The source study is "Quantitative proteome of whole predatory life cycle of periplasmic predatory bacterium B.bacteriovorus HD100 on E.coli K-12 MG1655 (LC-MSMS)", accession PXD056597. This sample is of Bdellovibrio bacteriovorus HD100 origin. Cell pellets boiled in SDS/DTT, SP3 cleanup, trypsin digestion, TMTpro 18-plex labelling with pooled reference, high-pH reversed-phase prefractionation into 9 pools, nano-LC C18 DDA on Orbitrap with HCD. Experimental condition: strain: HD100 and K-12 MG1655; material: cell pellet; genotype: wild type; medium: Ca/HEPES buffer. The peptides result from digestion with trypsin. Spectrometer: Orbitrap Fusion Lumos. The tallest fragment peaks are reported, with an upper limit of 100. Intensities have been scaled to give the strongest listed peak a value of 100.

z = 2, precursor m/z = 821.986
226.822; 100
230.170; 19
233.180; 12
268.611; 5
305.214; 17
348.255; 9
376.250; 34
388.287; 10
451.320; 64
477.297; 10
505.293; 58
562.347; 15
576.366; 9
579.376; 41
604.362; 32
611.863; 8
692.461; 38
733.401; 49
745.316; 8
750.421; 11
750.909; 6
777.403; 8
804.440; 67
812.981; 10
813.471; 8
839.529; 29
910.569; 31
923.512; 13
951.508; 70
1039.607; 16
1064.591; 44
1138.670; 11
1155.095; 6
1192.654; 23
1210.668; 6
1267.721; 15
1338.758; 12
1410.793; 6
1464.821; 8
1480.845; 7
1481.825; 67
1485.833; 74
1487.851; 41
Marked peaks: y1+ (451.320) | y2+ (579.376) | y3+ (692.461) | y4+ (839.529) | y5+ (910.569) | y6+ (1039.607) | y7+ (1138.670) | y8+ (1267.721) | b1+ (376.250) | b2+ (505.293) | b3+ (604.362) | b4+ (733.401) | b5+ (804.440) | b6+ (951.508) | b7+ (1064.591) | b8+ (1192.654) | y2-NH3+ (562.347) | a1+ (348.255) | a2+ (477.297) | a3+ (576.366) | a6+ (923.512) | parent-H2O++ (812.981) | parent-NH3++ (813.471) | cleaved tag (305.214)
Candidate: (+304.21)-AEVEAFLQK(+304.21) [very strong, 99%]
Explained intensity: 63%; Cleavages seen: 8 of 8; Protein match: Histidinol-phosphate aminotransferase (hisC, P60998); Organism: Bdellovibrio bacteriovorus; Measured neutral mass: 1641.957 Da; Order not fixed by the main ion series: none